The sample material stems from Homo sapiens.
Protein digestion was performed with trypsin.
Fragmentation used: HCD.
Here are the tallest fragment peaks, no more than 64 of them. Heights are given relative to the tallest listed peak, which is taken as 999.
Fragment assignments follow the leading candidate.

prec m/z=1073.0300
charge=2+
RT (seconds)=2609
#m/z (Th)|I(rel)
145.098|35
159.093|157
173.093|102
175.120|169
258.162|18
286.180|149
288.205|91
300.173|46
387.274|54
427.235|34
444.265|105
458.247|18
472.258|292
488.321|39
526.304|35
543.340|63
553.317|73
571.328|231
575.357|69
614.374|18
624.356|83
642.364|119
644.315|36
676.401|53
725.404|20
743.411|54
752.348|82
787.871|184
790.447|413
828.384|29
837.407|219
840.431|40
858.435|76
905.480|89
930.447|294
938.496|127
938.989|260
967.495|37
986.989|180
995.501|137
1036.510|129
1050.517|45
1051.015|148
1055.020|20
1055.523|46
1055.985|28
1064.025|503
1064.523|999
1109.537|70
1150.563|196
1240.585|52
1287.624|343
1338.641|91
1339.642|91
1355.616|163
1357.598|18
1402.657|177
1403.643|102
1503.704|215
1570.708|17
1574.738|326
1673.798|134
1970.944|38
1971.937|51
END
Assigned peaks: 175.120 y1, 288.205 y2, 387.274 y3, 488.321 y4, 575.357 y5, 676.401 y6, 790.447 y7, 905.480 y8, 1036.510 y9, 1150.563 y10, 1287.624 y11, 644.315 y11++, 1402.657 y12, 1503.704 y13, 752.348 y13++, 1574.738 y14, 787.871 y14++, 1673.798 y15, 837.407 y15++, 930.447 y16++, 986.989 y17++, 173.093 b2, 286.180 b3, 472.258 b4, 571.328 b5, 642.364 b6, 743.411 b7, 858.435 b8, 995.501 b9, 1109.537 b10, 1240.585 b11, 1355.616 b12, 1570.708 b14, 1970.944 b18, 553.317 b5-H2O, 624.356 b6-H2O, 725.404 b7-H2O, 840.431 b8-H2O, 145.098 a2, 444.265 a4, 614.374 a6, 1064.025 parent-H2O++, 1064.523 parent-NH3++, 300.173 int. LW, 159.093 imm W, 1971.937 b18 13C
Possible identities:
* TALWVATDHNMDNTSTVLR (prob. 99%)
Modifications: none; Bond coverage: 17 of 18; Protein match: Procollagen galactosyltransferase 1 (COLGALT1, Q8NBJ5); Species: Homo sapiens; Measured neutral mass: 2144.045 Da